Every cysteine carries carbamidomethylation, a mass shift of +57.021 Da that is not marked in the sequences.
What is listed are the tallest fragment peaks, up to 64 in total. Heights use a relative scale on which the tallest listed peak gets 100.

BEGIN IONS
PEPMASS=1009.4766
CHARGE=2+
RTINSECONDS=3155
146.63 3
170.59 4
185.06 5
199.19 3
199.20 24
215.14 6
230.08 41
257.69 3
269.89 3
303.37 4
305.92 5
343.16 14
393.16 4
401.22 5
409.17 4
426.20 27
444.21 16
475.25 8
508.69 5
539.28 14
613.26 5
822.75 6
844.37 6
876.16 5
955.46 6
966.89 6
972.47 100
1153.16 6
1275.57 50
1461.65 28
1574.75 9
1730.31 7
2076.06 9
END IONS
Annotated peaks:
475.25,y_4
972.47,y_8
1275.57,y_11 +TSD
1461.65,y_12 +W
1574.75,y_13 +L
230.08,b_2 +DN
343.16,b_3 +L
444.21,b_4 +T
426.20,b_4-H2O
539.28,b_5-H2O
215.14,int. LT
401.22,int. TLW
613.26,int. PERDD
Likeliest peptide: DNLTLWTSDPERDDNVK (prob. 0.90)
Mods: none
Chemical formula: C85H132N24O33
Monoisotopic mass: 2016.9389 Da
Mass error: -0.1 ppm
Share of listed intensity explained: 73%
Source protein: 14-3-3 epsilon (Q9U491)
Neutral mass: 2016.939 Da
Residues the ladder does not order: D1-N2, T7-D9, P10-D13, D14-K17

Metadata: The sample comes from Schistosoma mansoni. Recorded for this sample: material: esophageal fragment of adult worm; time: adult, 45 days after mouse infection. The peptides result from digestion with trypsin. Source instrument: Q Exactive HF.